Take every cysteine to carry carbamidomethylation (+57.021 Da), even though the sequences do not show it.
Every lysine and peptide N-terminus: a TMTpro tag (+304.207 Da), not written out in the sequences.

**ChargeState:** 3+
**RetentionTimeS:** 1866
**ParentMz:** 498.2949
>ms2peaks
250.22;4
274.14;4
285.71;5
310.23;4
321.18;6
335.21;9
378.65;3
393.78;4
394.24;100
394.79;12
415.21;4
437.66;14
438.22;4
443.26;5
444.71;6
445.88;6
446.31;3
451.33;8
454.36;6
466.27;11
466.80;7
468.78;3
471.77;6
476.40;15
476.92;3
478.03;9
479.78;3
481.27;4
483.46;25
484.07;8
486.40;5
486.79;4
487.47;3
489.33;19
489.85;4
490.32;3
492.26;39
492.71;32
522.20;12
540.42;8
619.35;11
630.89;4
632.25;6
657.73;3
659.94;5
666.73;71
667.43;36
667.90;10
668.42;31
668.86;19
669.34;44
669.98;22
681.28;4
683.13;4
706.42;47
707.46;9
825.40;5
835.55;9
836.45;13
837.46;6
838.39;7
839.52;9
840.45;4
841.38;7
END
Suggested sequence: RNPDSPAK - very likely
PTMs: only the fixed ones
Formula: C52[13C]14H111N15[15N]4O19
Precursor error: -1.7 ppm
Bond coverage: 4 of 7
Protein match: Small ribosomal subunit protein uS15m (MRPS15, P82914)
Location: 240-247
Protein's organism: Homo sapiens
Measured neutral mass: 1491.863 Da
Stretches of unproven order: R1-D4
Peak identities:
  394.24 b4++
  437.66 b5++
  451.33 y1+
  486.40 b6++
  492.26 parent-H2O+++
  522.20 y2+ or b7++
  619.35 y3+
  706.42 y4+
  707.46 y4+ isotope

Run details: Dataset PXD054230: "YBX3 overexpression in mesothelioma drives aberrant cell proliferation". Origin (species): Homo sapiens. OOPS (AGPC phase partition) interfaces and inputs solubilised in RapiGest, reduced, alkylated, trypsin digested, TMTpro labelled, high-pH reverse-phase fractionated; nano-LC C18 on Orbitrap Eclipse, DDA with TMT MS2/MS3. Sample conditions: material: cultured cells; mixed conditions: mesothelioma patient-derived cell lines 7T, 8T, 13T and healthy primary control cells. Proteins were cut into peptides with trypsin. Fragmentation technique: CID. Fragment m/z values are accurate only to about 0.5.